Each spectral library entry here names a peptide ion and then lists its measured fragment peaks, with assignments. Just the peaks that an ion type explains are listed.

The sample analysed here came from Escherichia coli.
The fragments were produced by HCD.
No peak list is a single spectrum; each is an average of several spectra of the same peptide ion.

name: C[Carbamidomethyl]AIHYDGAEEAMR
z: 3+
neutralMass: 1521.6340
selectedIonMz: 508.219
peaks:
  102.055: 333  # Imm-E
  104.053: 82  # Imm-M
  110.072: 553  # Imm-H
  112.087: 76  # Imm-R-17
  133.043: 285  # a1
  136.076: 999  # Imm-Y
  158.093: 222  # y1-17
  175.119: 908  # y1
  204.080: 290  # a2
  232.076: 139  # b2
  289.133: 140  # y2-17
  306.160: 206  # y2
  317.168: 108  # a3
  322.188: 109  # internal AIH
  345.160: 81  # b3
  377.197: 598  # y3
  380.658: 68  # b6^2+
  409.169: 120  # b7^2+
  416.157: 88  # internal HYD
  454.225: 92  # a4
  473.178: 81  # internal HYDG
  482.218: 201  # b4
  488.229: 155  # y4-18
  506.240: 691  # y4
  529.240: 76  # internal IHYD
  589.749: 134  # y10^2+
  617.273: 258  # y5-18
  635.282: 524  # y5
  706.318: 78  # y6
  763.342: 305  # y7
  817.330: 227  # b7
  860.366: 100  # a8
  878.368: 198  # y8
  888.369: 174  # b8
  1041.433: 235  # y9
Certainty: 99%

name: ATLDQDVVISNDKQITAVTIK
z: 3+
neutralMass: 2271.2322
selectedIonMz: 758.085
peaks:
  129.103: 999  # y1-18
  130.087: 430  # y1-17
  145.098: 470  # a2
  147.113: 985  # y1
  155.082: 182  # b2-18
  173.092: 567  # b2
  260.197: 155  # y2
  268.166: 325  # b3-18
  361.245: 280  # y3
  511.258: 827  # b5-18
  632.400: 255  # y6
  659.372: 336  # y12^2+
  715.916: 276  # y13^2+
  765.448: 343  # y14^2+
  814.981: 253  # y15^2+
  862.937: 264  # b16-17^2+
  872.497: 322  # y16^2+
  928.014: 254  # y17-17^2+
  994.039: 399  # y18^2+
  1317.744: 391  # y12
  1430.821: 189  # y13
  1431.828: 209  # y13 M+1
Certainty: 99%

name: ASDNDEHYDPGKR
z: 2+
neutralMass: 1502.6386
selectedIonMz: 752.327
peaks:
  110.072: 27  # Imm-H
  136.076: 32  # Imm-Y
  159.076: 11  # b2
  175.119: 140  # y1
  256.092: 11  # b3-18
  267.109: 11  # internal EH
  345.104: 10  # internal DND
  368.193: 65  # y6^2+
  416.155: 39  # internal HYD
  436.723: 22  # y7^2+
  440.263: 32  # y4-17
  457.288: 999  # y4
  492.237: 14  # y8-18^2+
  501.243: 20  # y8^2+
  503.172: 24  # b5
  558.758: 14  # y9^2+
  572.316: 44  # y5
  607.269: 11  # y10-17^2+
  615.778: 50  # y10^2+
  673.291: 32  # y11^2+
  716.807: 30  # y12^2+
  717.319: 19  # y12^2+ M+1
  741.278: 33  # a7
  743.322: 70  # p-18^2+
  743.819: 98  # p-17^2+
  769.275: 72  # b7
  872.437: 70  # y7
  904.342: 16  # a8
  932.337: 44  # b8
  1001.480: 39  # y8
  1029.354: 35  # b9-18
  1030.345: 40  # b9-17
  1047.363: 389  # b9
  1116.503: 17  # y9
  1329.533: 15  # b12
Certainty: 99%

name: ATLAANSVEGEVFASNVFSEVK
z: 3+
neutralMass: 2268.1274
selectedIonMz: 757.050
peaks:
  159.077: 85  # internal AS
  169.098: 90  # internal SV-18
  173.093: 139  # b2
  185.129: 107  # internal LA
  186.125: 94  # internal NV-28
  187.109: 70  # internal SV
  187.145: 110  # internal TL-28
  191.119: 157  # internal FA-28
  197.129: 207  # internal TL-18
  214.119: 69  # internal NV
  215.140: 380  # internal TL
  217.083: 94  # internal SE
  219.114: 139  # internal FA
  228.171: 61  # y2-18
  229.156: 240  # y2-17
  235.109: 91  # internal FS
  246.182: 249  # y2
  268.167: 912  # b3-18
  286.177: 195  # b3
  298.104: 76  # internal EGE-18
  316.115: 86  # internal EGE
  339.204: 88  # b4-18
  357.216: 302  # b4
  364.151: 74  # internal FSE
  375.225: 86  # y3
  410.241: 98  # b5-18
  428.253: 100  # b5
  462.258: 407  # y4
  542.295: 99  # b6
  609.328: 683  # y5
  611.319: 115  # b7-18
  629.325: 94  # b7
  708.399: 230  # y6
  710.386: 132  # b8-18
  711.372: 106  # b8-17
  822.439: 333  # y7
  840.407: 104  # b9-17
  892.447: 104  # y8-17
  909.471: 999  # y8
  962.496: 114  # y9-18
  963.484: 121  # y9-17
  980.509: 899  # y9
  1025.493: 195  # b11-18
  1043.505: 312  # b11
  1110.555: 122  # y10-17
  1124.561: 131  # b12-18
  1127.578: 946  # y10
  1142.572: 153  # b12
  1226.648: 182  # y11
  1412.707: 117  # y13
  1541.745: 77  # y14
Certainty: 99%